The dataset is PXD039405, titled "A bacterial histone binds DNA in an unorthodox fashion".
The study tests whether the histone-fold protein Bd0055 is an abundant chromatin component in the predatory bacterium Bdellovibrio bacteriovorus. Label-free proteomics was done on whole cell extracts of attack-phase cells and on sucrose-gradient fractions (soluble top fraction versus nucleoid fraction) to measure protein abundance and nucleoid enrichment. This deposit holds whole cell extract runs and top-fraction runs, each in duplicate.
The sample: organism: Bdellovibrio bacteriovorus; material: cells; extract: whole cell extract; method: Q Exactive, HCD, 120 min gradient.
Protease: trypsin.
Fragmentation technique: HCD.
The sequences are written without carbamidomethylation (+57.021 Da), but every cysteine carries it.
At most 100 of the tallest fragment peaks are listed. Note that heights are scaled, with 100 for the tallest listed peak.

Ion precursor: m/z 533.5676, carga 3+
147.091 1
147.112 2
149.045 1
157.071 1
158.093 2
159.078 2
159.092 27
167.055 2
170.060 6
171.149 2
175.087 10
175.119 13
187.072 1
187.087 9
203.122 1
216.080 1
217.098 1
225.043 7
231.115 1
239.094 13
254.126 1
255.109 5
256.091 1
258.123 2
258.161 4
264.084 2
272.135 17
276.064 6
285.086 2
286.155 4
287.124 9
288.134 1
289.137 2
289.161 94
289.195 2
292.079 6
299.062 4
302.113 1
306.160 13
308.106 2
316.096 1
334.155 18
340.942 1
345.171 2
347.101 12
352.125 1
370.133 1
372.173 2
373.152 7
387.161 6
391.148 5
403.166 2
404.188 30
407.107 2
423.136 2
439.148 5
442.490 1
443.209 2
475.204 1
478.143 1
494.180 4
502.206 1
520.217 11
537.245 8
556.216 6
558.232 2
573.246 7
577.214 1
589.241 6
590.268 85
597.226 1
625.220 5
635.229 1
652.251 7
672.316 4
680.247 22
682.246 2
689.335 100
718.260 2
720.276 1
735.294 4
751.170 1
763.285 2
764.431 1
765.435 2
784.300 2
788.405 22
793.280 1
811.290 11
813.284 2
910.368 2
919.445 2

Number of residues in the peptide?
12 residues.

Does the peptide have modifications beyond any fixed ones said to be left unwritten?
Negative.

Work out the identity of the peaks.
175.119 = y1, 289.161 = y2, 404.188 = y3, 590.268 = y4, 689.335 = y5, 345.171 = y5++, 788.405 = y6, 919.445 = y7, 334.155 = b2, 520.217 = b4, 680.247 = b5, 811.290 = b6, 158.093 = y1-NH3, 272.135 = y2-NH3, 387.161 = y3-NH3, 573.246 = y4-NH3, 287.124 = y4-NH3++, 672.316 = y5-NH3, 589.241 = y9-NH3++, 502.206 = b4-H2O, 793.280 = b6-H2O, 306.160 = a2, 652.251 = a5, 159.078 = int(AD-CO), 187.072 = int(AD), 203.122 = int(MV-CO), 231.115 = int(MV), 258.123 = int(WA), 258.161 = int(VW-CO), 264.084 = int(CM-CO), 276.064 = int(DC), 286.155 = int(VW), 292.079 = int(CM), 302.113 = int(WD), 347.101 = int(ADC), 373.152 = int(WAD), 391.148 = int(CMV), 407.107 = int(DCM), 478.143 = int(ADCM), 159.092 = W immonium

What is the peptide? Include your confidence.
1) FWADCMVVWDNR [99%]

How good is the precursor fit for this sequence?
Calc. m/z 533.5675, error +0.2 ppm.

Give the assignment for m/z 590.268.
The ion observed at m/z 590.268 is y4. It represents the last 4 residues (WDNR), charge 1+.

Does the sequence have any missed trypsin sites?
None were missed.

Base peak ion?
m/z 689.335 is assigned as y5, that is, the last 5 residues (VWDNR), charge 1+.